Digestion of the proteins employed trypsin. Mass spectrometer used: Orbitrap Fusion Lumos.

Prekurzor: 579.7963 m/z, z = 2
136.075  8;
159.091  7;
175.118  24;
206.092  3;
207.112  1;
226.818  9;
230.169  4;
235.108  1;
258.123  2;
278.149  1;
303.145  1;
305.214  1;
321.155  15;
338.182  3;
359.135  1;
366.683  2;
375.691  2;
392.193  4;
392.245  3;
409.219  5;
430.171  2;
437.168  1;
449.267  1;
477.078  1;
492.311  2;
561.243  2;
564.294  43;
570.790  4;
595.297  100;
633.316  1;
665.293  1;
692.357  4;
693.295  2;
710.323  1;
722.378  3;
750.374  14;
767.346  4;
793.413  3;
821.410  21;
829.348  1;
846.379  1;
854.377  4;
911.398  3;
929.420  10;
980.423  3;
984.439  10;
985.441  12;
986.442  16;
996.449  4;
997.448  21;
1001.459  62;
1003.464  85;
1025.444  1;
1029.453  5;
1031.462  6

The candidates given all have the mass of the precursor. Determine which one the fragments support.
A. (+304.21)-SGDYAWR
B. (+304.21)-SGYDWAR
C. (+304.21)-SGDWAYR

Option: C; peptide: (+304.21)-SGDWAYR.

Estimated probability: 99%
Fragment ions:
immonium Y	136.08
immonium W	159.09
y1	175.12
int AY-CO	207.11
int AY	235.11
int WA	258.12
cleaved tag	305.21
y2-NH3	321.16
y2	338.18
int GDW	359.14
y3-NH3	392.19
b1	392.25
y3	409.22
int GDWA	430.17
b2	449.27
b3	564.29
precursor-H2O++	570.79
y4	595.30
y5-NH3	693.30
y5	710.32
a4	722.38
b4	750.37
y6	767.35
a5	793.41
b5	821.41